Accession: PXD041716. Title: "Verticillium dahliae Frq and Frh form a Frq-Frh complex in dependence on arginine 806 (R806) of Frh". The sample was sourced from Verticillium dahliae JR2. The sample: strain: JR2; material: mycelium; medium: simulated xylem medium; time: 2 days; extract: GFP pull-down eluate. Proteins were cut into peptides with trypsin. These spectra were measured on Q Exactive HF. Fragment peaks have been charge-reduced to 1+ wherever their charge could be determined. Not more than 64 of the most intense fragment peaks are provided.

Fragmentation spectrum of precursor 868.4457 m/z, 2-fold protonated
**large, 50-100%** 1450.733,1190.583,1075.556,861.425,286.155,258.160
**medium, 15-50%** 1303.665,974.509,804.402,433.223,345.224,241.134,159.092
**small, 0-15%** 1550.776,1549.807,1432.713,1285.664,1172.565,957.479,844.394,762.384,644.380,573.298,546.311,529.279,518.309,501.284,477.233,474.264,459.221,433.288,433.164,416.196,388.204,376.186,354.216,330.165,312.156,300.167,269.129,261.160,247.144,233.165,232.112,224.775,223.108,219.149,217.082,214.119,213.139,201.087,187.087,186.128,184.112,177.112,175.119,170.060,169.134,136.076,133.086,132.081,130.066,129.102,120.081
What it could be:
* WVFLDTLGC(+57.02)GLEGLR	confident
Elemental formula: C79H122N20O22S
Precursor error: +0.3 ppm
From protein: 2-methylcitrate dehydratase (BJF96_g2547, A0A444RX95)
Protein's organism: Verticillium dahliae
Precursor neutral mass: 1734.877 Da
Peak annotations:
m/z 175.119: y1
m/z 345.224: y3
m/z 474.264: y4
m/z 804.402: y7
m/z 861.425: y8
m/z 974.509: y9
m/z 1075.556: y10
m/z 1190.583: y11
m/z 1303.665: y12
m/z 1450.733: y13
m/z 1549.807: y14
m/z 286.155: b2
m/z 433.223: b3
m/z 546.311: b4
m/z 762.384: b6
m/z 844.394: y8-NH3
m/z 957.479: y9-NH3
m/z 529.279: y10-H2O²⁺
m/z 1172.565: y11-H2O
m/z 1285.664: y12-H2O
m/z 1432.713: y13-H2O
m/z 258.160: a2
m/z 518.309: a4
m/z 217.082: int. DT
m/z 219.149: int. VF-CO
m/z 233.165: int. FL-CO
m/z 247.144: int. VF
m/z 261.160: int. FL
m/z 312.156: int. LDT-H2O
m/z 330.165: int. LDT
m/z 376.186: int. FLD
m/z 477.233: int. FLDT
m/z 120.081: immonium F
m/z 159.092: immonium W